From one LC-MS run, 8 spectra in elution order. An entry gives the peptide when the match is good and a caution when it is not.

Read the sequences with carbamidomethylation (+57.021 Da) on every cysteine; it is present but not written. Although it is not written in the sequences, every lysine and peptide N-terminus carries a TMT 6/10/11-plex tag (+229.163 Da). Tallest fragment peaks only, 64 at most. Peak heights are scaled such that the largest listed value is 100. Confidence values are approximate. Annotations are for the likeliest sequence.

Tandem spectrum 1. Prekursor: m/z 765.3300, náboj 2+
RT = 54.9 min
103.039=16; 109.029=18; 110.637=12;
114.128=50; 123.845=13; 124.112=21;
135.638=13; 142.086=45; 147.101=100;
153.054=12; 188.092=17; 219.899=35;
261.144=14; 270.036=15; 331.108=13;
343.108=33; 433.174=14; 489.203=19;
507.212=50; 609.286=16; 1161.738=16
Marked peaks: nothing assigned
Possible sequences: not identified

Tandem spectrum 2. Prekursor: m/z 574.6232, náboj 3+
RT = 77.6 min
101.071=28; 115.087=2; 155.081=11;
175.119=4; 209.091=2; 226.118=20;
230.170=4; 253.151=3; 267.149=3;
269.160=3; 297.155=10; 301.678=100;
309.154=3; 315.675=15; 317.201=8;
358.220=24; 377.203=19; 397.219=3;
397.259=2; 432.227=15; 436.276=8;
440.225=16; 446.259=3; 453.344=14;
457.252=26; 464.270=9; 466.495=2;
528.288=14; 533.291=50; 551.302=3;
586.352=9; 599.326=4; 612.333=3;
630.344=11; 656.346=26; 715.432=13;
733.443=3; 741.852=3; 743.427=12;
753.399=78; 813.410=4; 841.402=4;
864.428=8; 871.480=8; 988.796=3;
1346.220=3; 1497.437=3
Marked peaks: y8 (753.399); b3-98 (533.291); Q immonium (101.071); y7 (656.346); y4 (457.252); int(QP) (226.118); y8(2+) (377.203); y4-17 (440.225); y5 (528.288); b5-98 (743.427); int(PG) (155.081); b4-98 (630.344); int(APQ) (297.155); b2 (464.270); a2 (436.276); b1 (317.201); y9-17 (864.428); b6-98 (871.480); y1 (175.119); y6 (599.326); a5 (813.410); whole tag (230.170); b5 (841.402); b2-18 (446.259)
Possible sequences:
- SFS[Phospho]PLQPGAAPQGR (confident)
Formula: C70[13C]4H118N20[15N]O24P
Mass error: -1.3 ppm

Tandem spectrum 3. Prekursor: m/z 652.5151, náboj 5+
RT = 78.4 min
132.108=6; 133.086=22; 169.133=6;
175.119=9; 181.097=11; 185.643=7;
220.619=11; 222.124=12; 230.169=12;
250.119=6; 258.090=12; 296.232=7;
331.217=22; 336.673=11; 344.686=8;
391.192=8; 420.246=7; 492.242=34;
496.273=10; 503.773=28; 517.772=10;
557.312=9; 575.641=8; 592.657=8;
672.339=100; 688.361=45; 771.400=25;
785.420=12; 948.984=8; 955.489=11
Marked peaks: b4 (672.339); y6 (688.361); y4 (492.242); y7-98 (771.400); b1 (331.217); whole tag (230.169); b5 (785.420); int(PC) (258.090); b7-98 (955.489); y1 (175.119); b3 (557.312); y3 (391.192); y6(2+) (344.686)
Possible sequences:
- TPEDIST[Phospho]PPEGTKPCLQT[Phospho]PVTSER (possible)
- TPEDIS[Phospho]TPPEGTKPCLQT[Phospho]PVTSER (unlikely)
- TPEDISTPPEGT[Phospho]KPCLQT[Phospho]PVTSER (unlikely)
Same sequence; the site is what is uncertain.

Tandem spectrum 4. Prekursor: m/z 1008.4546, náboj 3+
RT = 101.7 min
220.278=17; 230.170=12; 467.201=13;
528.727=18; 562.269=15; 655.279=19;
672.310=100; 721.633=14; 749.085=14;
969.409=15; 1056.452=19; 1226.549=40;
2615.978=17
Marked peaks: y6 (672.310); b9 (1226.549); b7 (1056.452); y6-17 (655.279); b6 (969.409); whole tag (230.170)
Possible sequences:
- SM[Oxidation]QFDDSIGVLQANSQGFT[Phospho]PPGMDR (unlikely)
- SM[Oxidation]QFDDSIGVLQANS[Phospho]QGFTPPGMDR (unlikely)
Same sequence; the site is what is uncertain.

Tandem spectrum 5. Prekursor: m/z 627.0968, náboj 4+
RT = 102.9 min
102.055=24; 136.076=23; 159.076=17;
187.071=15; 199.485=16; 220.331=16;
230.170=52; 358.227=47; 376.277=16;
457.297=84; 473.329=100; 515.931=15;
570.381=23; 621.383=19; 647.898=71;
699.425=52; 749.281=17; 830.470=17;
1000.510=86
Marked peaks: y2 (473.329); b7 (1000.510); b2 (457.297); y7-98(2+) (647.898); b4 (699.425); whole tag (230.170); b1 (358.227); E immonium (102.055); Y immonium (136.076); b3 (570.381); int(EG-28) (159.076); y1 (376.277); int(EG) (187.071)
Possible sequences:
- QVLEGEDIAYKFT[Phospho]PK (probable)
Formula: C104[13C]12H185N21[15N]3O34P
Mass error: +1.8 ppm

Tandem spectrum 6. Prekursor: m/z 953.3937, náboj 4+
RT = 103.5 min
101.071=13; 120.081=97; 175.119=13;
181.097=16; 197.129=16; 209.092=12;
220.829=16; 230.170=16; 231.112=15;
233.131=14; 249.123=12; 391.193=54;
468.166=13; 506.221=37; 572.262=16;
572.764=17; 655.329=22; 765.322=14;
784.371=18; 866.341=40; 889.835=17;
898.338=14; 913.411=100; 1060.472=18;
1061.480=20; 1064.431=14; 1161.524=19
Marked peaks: b5 (913.411); F immonium (120.081); y3 (391.193); y15-64(2+) (866.341); y4 (506.221); b3 (655.329); b6 M+1 (1061.480); b7 (1161.524); b6 (1060.472); b4 (784.371); y15-17(2+) (889.835); whole tag (230.170); int(FT-18) (231.112); y6 (765.322); y15(2+) (898.338); y9-64 (1064.431); Q immonium (101.071); y1 (175.119); int(FT) (249.123)
Possible sequences:
- YFDEEFTAQM[Oxidation]ITIT[Phospho]PPDQDDSM[Oxidation]ECVDSER (likely)
- YFDEEFTAQM[Oxidation]IT[Phospho]ITPPDQDDSM[Oxidation]ECVDSER (unlikely)
Same sequence; the site is what is uncertain.

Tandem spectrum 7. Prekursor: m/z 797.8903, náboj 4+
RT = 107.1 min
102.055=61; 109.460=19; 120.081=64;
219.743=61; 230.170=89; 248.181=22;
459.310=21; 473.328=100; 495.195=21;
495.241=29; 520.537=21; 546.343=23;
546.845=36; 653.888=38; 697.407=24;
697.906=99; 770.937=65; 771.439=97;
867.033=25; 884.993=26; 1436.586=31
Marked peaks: nothing assigned
Possible sequences: no confident match

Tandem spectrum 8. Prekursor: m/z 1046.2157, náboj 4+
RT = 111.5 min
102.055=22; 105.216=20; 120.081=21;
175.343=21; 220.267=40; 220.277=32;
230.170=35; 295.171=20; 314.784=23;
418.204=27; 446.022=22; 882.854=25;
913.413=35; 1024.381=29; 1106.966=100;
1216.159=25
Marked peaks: y17(2+) (1106.966); b5 (913.413); whole tag (230.170); y9 (1024.381); y3 (418.204); E immonium (102.055); F immonium (120.081)
Possible sequences:
- YFDEEFTAQTITIT[Phospho]PPEKYDDDGMDGMDNER (unlikely)
- YFDEEFT[Phospho]AQTITITPPEKYDDDGMDGMDNER (unlikely)
- YFDEEFTAQT[Phospho]ITITPPEKYDDDGMDGMDNER (unlikely)
- YFDEEFTAQTIT[Phospho]ITPPEKYDDDGMDGMDNER (unlikely)
Same sequence; the site is what is uncertain.

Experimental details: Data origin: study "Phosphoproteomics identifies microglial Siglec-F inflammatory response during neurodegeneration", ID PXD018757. This one is from Mus musculus. Experimental condition: method: TMT labelled, phosphopeptide enrichment, LC-MS/MS. The peptides come from proteins digested with trypsin. These are HCD spectra.